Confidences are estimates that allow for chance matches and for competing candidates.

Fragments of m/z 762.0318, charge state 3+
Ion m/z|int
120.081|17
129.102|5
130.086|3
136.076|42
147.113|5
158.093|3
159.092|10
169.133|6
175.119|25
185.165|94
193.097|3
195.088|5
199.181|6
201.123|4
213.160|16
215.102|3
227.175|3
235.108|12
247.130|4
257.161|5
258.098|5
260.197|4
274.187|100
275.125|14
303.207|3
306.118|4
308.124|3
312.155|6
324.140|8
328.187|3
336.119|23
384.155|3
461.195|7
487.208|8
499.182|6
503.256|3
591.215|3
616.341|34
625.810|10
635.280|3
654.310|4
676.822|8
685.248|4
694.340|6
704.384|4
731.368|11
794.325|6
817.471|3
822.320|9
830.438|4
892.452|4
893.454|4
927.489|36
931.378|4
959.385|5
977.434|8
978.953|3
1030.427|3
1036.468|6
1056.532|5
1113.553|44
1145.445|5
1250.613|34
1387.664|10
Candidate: LVDGYYWHHGEPVDLNDVR
How sure: confident
Modified residues: none
Chemical formula: C104H146N28O31
Error: +1.2 ppm
Matched intensity: 77%
Backbone bonds with an ion: 13 of 18
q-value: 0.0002
Organism: Treponema denticola
Measured neutral mass: 2283.074 Da
Ions assigned:
| m/z | ion |
|---|---|
| 175.119 | y1 |
| 274.187 | y2 |
| 503.256 | y4 |
| 616.341 | y5 |
| 731.368 | y6 |
| 830.438 | y7 |
| 927.489 | y8 |
| 1056.532 | y9 |
| 1113.553 | y10 |
| 1250.613 | y11 |
| 625.810 | y11(2+) |
| 1387.664 | y12 |
| 694.340 | y12(2+) |
| 978.953 | y16(2+) |
| 1036.468 | y17(2+) |
| 213.160 | b2 |
| 328.187 | b3 |
| 158.093 | y1-17 |
| 257.161 | y2-17 |
| 185.165 | a2 |
| 195.088 | internal HG |
| 215.102 | internal VD |
| 247.130 | internal HH-28 |
| 275.125 | internal HH |
| 312.155 | internal PVD |
| 336.119 | internal DGY |
| 384.155 | internal GYY |
| 487.208 | internal YWH |
| 499.182 | internal DGYY |
| 654.310 | internal PVDLND |
| 136.076 | Imm-Y |
| 159.092 | Imm-W |

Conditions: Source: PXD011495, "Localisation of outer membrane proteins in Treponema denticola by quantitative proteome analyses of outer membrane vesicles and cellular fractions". Origin (species): Treponema denticola ATCC 35405. Recorded for this sample: strain: ATCC 35405. Cleavage enzyme: trypsin. Tandem mass spectra were obtained on Q Exactive.